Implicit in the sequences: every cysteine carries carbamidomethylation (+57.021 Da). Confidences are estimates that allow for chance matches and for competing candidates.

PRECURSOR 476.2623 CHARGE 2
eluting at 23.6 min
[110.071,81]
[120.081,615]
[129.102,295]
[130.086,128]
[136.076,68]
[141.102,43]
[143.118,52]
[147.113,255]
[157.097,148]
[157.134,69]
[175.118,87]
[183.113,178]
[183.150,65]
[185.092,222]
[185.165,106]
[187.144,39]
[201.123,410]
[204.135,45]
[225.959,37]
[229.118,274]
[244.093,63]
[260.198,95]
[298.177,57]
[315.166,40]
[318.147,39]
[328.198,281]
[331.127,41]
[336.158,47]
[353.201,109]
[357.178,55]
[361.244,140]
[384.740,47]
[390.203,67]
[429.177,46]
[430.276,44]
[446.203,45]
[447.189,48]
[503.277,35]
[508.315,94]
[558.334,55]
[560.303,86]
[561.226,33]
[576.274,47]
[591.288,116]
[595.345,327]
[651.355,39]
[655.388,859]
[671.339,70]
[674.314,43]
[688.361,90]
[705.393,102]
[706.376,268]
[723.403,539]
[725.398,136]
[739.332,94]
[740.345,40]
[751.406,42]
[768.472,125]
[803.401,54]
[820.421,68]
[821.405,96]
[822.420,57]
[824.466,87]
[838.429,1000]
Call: LDQSFTIK
Confidence: 0.99
Mods: none
Theoretical neutral mass: 950.5073 Da
Precursor error: +2.9 ppm
Explained intensity: 57%
Cleavages seen: 7 of 7
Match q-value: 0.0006
Order not fixed by the main ion series: none
Peak identities:
m/z 147.113: y1
m/z 260.198: y2
m/z 361.244: y3
m/z 508.315: y4
m/z 595.345: y5
m/z 298.177: y5²⁺
m/z 723.403: y6
m/z 838.429: y7
m/z 229.118: b2
m/z 357.178: b3
m/z 129.102: y1-H2O
m/z 130.086: y1-NH3
m/z 705.393: y6-H2O
m/z 706.376: y6-NH3
m/z 353.201: y6-H2O²⁺
m/z 820.421: y7-H2O
m/z 821.405: y7-NH3
m/z 674.314: b6-H2O
m/z 201.123: a2
m/z 244.093: int(DQ)
m/z 318.147: int(SFT-H2O)
m/z 331.127: int(DQS)
m/z 336.158: int(SFT)
m/z 120.081: immonium F

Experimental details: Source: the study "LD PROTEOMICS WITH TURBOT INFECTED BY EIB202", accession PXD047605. The sample was obtained from Scophthalmus maximus. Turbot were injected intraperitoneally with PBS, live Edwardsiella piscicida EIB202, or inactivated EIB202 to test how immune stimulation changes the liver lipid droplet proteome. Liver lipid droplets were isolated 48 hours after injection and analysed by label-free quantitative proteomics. Sample details: material: liver lipid droplets; time: 48 hours post-injection; treatment: PBS injection (control). Protein cleavage by trypsin. Note that the data were acquired on Q Exactive HF with HCD fragmentation.